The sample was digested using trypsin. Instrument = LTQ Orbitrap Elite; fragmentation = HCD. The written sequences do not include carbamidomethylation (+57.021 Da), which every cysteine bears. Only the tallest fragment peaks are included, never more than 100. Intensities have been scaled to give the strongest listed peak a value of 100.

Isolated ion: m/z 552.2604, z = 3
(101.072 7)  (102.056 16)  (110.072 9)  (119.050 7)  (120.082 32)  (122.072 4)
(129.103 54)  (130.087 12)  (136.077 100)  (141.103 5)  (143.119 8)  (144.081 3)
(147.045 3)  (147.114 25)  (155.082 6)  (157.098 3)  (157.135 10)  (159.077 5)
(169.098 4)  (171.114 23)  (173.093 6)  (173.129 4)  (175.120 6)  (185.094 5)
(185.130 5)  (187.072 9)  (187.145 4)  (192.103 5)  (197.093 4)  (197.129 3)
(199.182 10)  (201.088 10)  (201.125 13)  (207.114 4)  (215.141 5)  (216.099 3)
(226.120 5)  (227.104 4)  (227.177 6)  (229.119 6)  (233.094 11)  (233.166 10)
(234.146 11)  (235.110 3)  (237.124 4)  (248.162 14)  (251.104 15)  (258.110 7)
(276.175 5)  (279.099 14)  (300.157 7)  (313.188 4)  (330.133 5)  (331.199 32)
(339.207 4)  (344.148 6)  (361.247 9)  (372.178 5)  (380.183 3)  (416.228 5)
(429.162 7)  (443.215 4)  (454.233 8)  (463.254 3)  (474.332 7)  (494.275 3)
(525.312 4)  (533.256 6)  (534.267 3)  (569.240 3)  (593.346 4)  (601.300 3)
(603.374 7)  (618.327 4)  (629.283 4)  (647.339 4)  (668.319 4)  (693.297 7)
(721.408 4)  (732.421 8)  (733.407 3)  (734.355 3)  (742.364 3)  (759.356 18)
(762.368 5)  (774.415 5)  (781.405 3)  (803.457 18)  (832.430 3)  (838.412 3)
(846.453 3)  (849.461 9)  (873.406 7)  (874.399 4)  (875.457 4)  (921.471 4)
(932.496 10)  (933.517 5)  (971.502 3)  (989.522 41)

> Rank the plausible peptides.
1. YDLDFKNPESDPSK	99%

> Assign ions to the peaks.
102.056 = Imm-E; 120.082 = Imm-F; 129.103 = y1-H2O; 130.087 = y1-NH3; 136.077 = Imm-Y; 147.114 = y1; 157.098 = y3-H2O++; 234.146 = y2; 251.104 = a2; 279.099 = b2; 313.188 = y3-H2O; 331.199 = y3; 344.148 = int(DLD); 380.183 = y7++; 429.162 = int(PESD); 533.256 = y5; 759.356 = y7; 873.406 = y8
Looks chimeric with: IGEAEELLTK/2 at m/z 551.81, with 171.114 = b2; 248.162 = y2; 300.157 = b3; 361.247 = y3; 474.332 = y4; 603.374 = y5; 629.283 = b6; 732.421 = y6; 742.364 = b7; 803.457 = y7; 932.496 = y8; 989.522 = y9